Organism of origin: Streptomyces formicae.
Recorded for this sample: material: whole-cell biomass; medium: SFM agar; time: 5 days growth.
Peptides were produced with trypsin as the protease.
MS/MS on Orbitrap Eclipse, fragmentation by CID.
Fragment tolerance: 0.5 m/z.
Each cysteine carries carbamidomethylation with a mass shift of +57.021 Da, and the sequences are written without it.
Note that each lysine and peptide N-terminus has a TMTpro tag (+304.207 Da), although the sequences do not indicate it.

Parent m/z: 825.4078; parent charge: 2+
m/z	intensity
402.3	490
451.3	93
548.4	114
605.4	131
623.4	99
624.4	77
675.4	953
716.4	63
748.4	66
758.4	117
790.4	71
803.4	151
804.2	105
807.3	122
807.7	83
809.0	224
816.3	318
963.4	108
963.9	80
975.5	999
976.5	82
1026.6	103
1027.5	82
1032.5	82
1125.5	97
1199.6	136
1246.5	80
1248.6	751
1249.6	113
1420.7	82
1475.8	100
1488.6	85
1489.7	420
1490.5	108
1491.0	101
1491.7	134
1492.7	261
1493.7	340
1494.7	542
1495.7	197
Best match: GYSFTDGTDGLGR [very high]
PTMs: only the fixed ones; Chemical formula: C65[13C]7H109N17[15N]2O25; Precursor error: -0.4 ppm; Explained intensity: 49%; Precursor neutral mass: 1648.801 Da
Ion assignments:
mz,ion
402.3,y4
675.4,y7
790.4,y8
816.3,prec-H2O++
975.5,b6
976.5,b6 M+1
1032.5,b7
1125.5,y11
1248.6,b9
1249.6,b9 M+1
1475.8,b12